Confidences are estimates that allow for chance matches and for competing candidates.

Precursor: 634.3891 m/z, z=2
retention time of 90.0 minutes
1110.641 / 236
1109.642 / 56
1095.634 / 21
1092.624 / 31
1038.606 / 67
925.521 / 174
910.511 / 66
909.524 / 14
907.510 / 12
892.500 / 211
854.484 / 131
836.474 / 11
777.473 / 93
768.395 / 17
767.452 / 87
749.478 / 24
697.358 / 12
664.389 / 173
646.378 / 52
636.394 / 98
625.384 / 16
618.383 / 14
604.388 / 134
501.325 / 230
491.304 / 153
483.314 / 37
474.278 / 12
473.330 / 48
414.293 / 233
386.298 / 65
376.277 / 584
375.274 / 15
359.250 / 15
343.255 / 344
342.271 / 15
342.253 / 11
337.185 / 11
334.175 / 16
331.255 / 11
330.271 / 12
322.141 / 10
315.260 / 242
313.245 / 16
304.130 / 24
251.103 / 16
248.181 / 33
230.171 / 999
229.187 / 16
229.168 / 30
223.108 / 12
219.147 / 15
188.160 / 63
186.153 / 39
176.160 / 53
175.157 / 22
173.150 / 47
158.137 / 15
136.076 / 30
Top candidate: [+229.1629]-LASYLDK[+229.1629], 99%
Modified residues: a TMT 6/10/11-plex tag on the N-terminus and a TMT 6/10/11-plex tag on K7
Elemental formula: C53[13C]8H100N10[15N]2O16
Error: +3.7 ppm
Intensity explained: 81%
Bonds covered: 6 of 6
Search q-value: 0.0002
Measured neutral mass: 1266.764 Da
Residues the ladder does not order: none
Peak labels:
1110.641 / 236 <?>
1109.642 / 56 <?>
1095.634 / 21 <?>
1092.624 / 31 <?>
1038.606 / 67 <?>
925.521 / 174 <y6+>
910.511 / 66 <?>
909.524 / 14 <?>
907.510 / 12 <y6-H2O+>
892.500 / 211 <b6+>
854.484 / 131 <y5+>
836.474 / 11 <y5-H2O+>
777.473 / 93 <b5+>
768.395 / 17 <?>
767.452 / 87 <y4+>
749.478 / 24 <a5+>
697.358 / 12 <?>
664.389 / 173 <b4+>
646.378 / 52 <b4-H2O+>
636.394 / 98 <a4+>
625.384 / 16 <precursor-H2O++>
618.383 / 14 <?>
604.388 / 134 <y3+>
501.325 / 230 <b3+>
491.304 / 153 <y2+>
483.314 / 37 <b3-H2O+>
474.278 / 12 <y2-NH3+>
473.330 / 48 <a3+>
414.293 / 233 <b2+>
386.298 / 65 <a2+>
376.277 / 584 <y1+>
375.274 / 15 <?>
359.250 / 15 <y1-NH3+>
343.255 / 344 <b1+>
342.271 / 15 <?>
342.253 / 11 <?>
337.185 / 11 <?>
334.175 / 16 <?>
331.255 / 11 <?>
330.271 / 12 <?>
322.141 / 10 <internal ASY>
315.260 / 242 <a1+>
313.245 / 16 <?>
304.130 / 24 <internal ASY-H2O>
251.103 / 16 <internal SY>
248.181 / 33 <?>
230.171 / 999 <intact tag>
229.187 / 16 <?>
229.168 / 30 <?>
223.108 / 12 <internal SY-CO>
219.147 / 15 <?>
188.160 / 63 <?>
186.153 / 39 <?>
176.160 / 53 <?>
175.157 / 22 <?>
173.150 / 47 <?>
158.137 / 15 <?>
136.076 / 30 <immonium Y>

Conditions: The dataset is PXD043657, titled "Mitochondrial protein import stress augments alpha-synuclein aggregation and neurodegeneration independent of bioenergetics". The sample comes from Mus musculus. The sample: material: spinal cord, Triton X-100 insoluble fraction; extract: 0.5% Triton X-100 insoluble fraction. Protein cleavage by trypsin. Instrument of acquisition: Orbitrap Fusion Lumos.